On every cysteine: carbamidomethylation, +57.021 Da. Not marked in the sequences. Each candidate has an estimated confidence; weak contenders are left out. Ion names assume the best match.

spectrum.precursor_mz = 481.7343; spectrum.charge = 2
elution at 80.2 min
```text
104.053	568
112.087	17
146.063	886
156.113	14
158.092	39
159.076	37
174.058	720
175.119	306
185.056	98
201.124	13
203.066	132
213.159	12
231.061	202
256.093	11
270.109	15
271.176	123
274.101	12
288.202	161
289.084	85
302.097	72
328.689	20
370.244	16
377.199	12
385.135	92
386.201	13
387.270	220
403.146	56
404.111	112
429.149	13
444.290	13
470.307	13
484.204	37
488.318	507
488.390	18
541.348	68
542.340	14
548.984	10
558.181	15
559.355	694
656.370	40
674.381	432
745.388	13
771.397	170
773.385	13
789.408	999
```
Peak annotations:
175.12 → y1
288.20 → y2
387.27 → y3
488.32 → y4
559.36 → y5
674.38 → y6
789.41 → y7
174.06 → b1
289.08 → b2
404.11 → b3
158.09 → y1-NH3
271.18 → y2-NH3
370.24 → y3-NH3
470.31 → y4-H2O
541.35 → y5-H2O
656.37 → y6-H2O
328.69 → y6-H2O(2+)
771.40 → y7-H2O
386.20 → y7-H2O(2+)
558.18 → b5-H2O
146.06 → a1
201.12 → internal-TV
203.07 → internal-DD-CO
213.16 → internal-VL
231.06 → internal-DD
302.10 → internal-DDA
403.15 → internal-DDAT
104.05 → imm(M)
112.09 → imm(R-NH3)
Match: [Acetyl]-MDDATVLR, 99%
Theoretical neutral mass: 961.4539 Da | Mass error: +0.2 ppm | Share of listed intensity explained: 94% | Taxon: Homo sapiens | Observed mass: 961.454 Da | Order not fixed by the main ion series: none

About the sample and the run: Species of origin: Homo sapiens. Experimental condition: material: ejaculated spermatozoa. Digestion protease: trypsin. Peptide fragmentation: HCD.